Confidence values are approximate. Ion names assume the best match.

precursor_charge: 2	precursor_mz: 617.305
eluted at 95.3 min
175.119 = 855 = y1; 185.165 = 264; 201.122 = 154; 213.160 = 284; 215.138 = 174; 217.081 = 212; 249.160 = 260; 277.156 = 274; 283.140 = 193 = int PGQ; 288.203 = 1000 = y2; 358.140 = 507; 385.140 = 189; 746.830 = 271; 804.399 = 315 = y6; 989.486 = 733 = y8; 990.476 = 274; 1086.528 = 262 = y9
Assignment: FPGQLNC[+71.0371]DLR
Confidence: fair

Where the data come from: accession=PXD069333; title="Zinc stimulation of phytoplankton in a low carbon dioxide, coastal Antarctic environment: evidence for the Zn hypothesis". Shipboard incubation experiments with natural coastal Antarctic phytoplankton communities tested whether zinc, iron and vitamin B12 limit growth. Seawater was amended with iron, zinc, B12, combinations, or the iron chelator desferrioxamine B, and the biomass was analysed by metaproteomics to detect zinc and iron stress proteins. Recorded for this sample: organism: marine phytoplankton community (marine metagenome); material: seawater particulate biomass on GFF filter; setting: coastal Antarctic surface ocean, shipboard incubation. Peptides were produced with trypsin as the protease. Instrument of acquisition: Orbitrap Fusion.